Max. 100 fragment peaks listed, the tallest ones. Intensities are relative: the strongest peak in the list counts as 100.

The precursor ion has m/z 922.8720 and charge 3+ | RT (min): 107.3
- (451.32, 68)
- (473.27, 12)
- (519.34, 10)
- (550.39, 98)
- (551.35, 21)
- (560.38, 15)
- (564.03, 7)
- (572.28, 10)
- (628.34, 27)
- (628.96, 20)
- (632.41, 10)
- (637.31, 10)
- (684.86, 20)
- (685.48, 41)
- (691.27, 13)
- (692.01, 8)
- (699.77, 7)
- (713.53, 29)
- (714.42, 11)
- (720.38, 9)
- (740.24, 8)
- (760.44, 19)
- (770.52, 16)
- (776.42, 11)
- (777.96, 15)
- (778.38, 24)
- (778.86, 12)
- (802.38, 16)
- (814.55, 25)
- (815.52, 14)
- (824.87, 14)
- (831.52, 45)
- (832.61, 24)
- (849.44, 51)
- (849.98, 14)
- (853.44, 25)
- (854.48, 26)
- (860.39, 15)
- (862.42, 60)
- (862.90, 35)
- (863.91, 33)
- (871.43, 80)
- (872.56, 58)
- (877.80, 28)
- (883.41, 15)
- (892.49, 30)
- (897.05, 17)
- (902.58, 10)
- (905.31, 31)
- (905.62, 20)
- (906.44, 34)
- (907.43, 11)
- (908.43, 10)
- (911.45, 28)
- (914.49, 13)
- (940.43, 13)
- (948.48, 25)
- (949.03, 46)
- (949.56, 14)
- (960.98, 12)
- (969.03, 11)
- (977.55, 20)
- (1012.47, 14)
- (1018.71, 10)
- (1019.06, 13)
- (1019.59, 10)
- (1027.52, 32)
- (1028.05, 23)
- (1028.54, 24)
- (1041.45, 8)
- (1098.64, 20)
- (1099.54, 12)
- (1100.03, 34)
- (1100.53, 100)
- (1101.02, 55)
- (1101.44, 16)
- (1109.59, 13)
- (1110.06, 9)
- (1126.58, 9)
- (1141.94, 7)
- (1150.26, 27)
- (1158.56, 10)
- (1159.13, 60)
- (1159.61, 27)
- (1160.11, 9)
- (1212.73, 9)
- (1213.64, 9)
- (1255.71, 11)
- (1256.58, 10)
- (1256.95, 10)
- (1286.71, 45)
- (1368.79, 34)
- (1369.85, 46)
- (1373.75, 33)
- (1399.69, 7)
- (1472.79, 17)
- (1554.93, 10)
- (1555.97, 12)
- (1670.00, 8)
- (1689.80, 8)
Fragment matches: 451.32 y1 +K(+304.21), 550.39 y2 +V, 713.53 y3 +Y, 814.55 y4 +T, 871.43 y5 +G, 1041.45 y7 +GI, 1098.64 y8 +G, 1212.73 y9 +N, 699.77 y10 2+ +W, 969.03 y15 2+, 519.34 b2 +(+304.21)-TI, 632.41 b3 +L, 760.44 b4 +Q, 831.52 b5 +A, 1255.71 b9, 1368.79 b10 +L, 684.86 b10 2+, 1554.93 b11 +W, 777.96 b11 2+, 892.49 b14 2+ +NGG, 949.03 b15 2+ +I, 977.55 b16 2+ +G, 1028.05 b17 2+ +T, 1109.59 b18 2+ +Y, 1159.13 b19 2+ +V, 1018.71 b17-H2O 2+, 1100.03 b18-H2O 2+, 854.48 y5-NH3 or b13-H2O 2+, 551.35 y2 isotope, 714.42 y3 isotope, 815.52 y4 isotope, 832.61 b5 isotope, 872.56 y5 isotope, 1099.54 y8 isotope, 1256.58 b9 isotope
Peptide call: (+304.21)-TILQAPVDLLWNGGIGTYVK(+304.21) (near certain, 99%)
PTMs: a TMTpro tag on the N-terminus and a TMTpro tag on K20; Monoisotopic mass: 2765.5977 Da; Share of listed intensity explained: 41%; Neutral mass: 2765.594 Da

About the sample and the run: The sample comes from Streptomyces formicae. The sample: material: whole-cell biomass; medium: SFM agar; time: 5 days growth. Enzymatic digestion was performed using trypsin. Spectra were recorded on Orbitrap Eclipse using CID fragmentation. Low-resolution MS/MS; allow 0.5 m/z on fragment masses.